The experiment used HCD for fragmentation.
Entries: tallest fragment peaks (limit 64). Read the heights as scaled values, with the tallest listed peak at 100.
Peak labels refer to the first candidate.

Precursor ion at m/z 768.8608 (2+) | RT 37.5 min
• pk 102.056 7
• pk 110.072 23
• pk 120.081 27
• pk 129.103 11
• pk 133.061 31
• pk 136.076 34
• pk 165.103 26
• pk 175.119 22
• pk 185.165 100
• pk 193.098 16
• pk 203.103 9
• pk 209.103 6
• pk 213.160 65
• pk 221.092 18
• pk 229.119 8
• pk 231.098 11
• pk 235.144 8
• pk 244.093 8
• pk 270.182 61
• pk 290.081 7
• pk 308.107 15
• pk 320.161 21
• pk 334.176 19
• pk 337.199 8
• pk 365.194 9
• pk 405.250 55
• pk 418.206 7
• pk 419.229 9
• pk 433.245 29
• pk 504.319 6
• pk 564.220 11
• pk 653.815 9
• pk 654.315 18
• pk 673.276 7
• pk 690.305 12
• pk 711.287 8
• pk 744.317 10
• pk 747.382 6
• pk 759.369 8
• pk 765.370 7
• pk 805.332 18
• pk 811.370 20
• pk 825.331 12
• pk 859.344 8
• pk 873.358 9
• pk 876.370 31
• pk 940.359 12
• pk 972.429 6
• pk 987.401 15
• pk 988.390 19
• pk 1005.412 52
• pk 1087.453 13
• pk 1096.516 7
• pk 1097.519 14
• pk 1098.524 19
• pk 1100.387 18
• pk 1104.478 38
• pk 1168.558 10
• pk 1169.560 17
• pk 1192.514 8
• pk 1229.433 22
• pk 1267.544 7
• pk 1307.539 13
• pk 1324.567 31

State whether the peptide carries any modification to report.
None.

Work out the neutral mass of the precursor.
Neutral mass: 1535.707 Da; formula: (m/z − 1.00728) × 2.

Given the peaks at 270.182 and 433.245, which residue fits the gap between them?
The gap is 163.063, which matches tyrosine (Y), residue mass 163.063.

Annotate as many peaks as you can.
102.056: Imm-E; 133.061: y1; 136.076: Imm-Y; 185.165: a2; 193.098: int. GY-CO; 213.160: b2; 221.092: int. GY; 229.119: int. VE; 244.093: y2-H2O; 270.182: b3; 320.161: int. GYV; 334.176: int. LGY; 405.250: a4; 433.245: b4; 673.276: y6-NH3; 690.305: y6; 805.332: y7; 859.344: y8-NH3; 876.370: y8; 987.401: y9-H2O; 988.390: y9-NH3; 1005.412: y9; 1087.453: y10-NH3; 1104.478: y10; 1267.544: y11; 1307.539: y12-NH3; 1324.567: y12

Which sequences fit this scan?
VLGYVEADKENGEN [0.99]

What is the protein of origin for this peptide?
Signal-transducing adaptor protein 2 (STAP2, Q9UGK3), residues 253 to 266.

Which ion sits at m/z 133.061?
The signal at m/z 133.061 is annotated y1: the last residue (N), charge 1+.

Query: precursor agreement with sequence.
Expected m/z 768.8625; deviation -2.2 ppm.